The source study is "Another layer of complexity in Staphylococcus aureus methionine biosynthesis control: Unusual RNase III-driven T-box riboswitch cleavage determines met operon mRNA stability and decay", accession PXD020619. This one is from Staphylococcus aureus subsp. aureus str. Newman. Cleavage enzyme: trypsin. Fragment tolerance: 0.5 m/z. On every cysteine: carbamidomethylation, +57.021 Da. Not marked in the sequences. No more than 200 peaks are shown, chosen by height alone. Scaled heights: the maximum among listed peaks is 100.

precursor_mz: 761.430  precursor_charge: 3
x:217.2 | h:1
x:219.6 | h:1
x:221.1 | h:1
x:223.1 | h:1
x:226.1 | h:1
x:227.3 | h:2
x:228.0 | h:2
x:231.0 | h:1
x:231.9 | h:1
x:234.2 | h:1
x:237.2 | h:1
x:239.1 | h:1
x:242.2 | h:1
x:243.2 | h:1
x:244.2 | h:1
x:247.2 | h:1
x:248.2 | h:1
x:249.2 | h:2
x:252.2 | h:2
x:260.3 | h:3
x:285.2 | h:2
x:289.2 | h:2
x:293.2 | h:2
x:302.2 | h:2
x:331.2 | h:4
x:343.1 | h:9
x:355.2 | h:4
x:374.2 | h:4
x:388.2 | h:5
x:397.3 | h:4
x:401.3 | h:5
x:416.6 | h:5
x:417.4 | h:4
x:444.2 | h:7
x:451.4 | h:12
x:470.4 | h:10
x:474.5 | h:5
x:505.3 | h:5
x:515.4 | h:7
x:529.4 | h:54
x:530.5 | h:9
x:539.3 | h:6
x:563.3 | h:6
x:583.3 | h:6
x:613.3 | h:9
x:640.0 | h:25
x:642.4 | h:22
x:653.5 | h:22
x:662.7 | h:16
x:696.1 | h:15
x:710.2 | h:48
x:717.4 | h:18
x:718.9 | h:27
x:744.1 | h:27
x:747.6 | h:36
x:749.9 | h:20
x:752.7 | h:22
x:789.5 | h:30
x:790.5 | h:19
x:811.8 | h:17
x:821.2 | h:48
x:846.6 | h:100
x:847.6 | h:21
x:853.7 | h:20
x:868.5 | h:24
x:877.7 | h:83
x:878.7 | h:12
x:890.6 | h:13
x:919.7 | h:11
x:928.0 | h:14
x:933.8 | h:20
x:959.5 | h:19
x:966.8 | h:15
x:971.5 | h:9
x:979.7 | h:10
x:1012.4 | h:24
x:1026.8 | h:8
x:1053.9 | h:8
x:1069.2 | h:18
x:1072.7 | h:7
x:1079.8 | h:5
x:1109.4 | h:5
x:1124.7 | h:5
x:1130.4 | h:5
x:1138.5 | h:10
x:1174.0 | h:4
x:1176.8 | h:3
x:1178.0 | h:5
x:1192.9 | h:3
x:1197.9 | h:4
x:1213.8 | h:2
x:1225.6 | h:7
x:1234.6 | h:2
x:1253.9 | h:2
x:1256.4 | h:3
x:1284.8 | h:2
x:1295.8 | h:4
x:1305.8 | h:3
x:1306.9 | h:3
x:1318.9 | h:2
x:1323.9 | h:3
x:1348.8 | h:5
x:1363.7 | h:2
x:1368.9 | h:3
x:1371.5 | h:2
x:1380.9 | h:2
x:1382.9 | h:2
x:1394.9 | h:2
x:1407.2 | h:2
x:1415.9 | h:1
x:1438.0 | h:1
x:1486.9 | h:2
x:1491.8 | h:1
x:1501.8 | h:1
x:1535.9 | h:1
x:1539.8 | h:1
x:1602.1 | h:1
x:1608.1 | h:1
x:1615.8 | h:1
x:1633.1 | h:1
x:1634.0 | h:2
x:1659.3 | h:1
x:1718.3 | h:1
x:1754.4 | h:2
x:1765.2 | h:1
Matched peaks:
260.3	y_2
529.4	y_5
530.5	y_5 isotope
583.3	b_5
642.4	y_6
653.5	b_13-H2O^2+ or y_19^3+
662.7	b_13^2+
710.2	b_14-H2O^2+
718.9	b_14^2+
747.6	b_15^2+
789.5	y_7
790.5	y_7 isotope
821.2	b_16^2+
846.6	y_8
847.6	y_8 isotope
868.5	b_17-H2O^2+
877.7	b_17^2+
919.7	y_18-H2O^2+
959.5	y_9
979.7	b_9
1012.4	b_20^2+
1305.8	b_13-H2O
1306.9	b_13-H2O isotope
1323.9	b_13
Peptide candidates:
#1 IVLTRPAVEAGESLGFLPGDLK (prob. 0.90)
Mods: none | Calculated mass: 2281.2682 Da | Matched intensity: 55% | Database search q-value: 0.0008 | Protein's organism: Staphylococcus aureus | Stretches of unproven order: I1-R5, P6-E9, A10-S13, P18-D20, L21-K22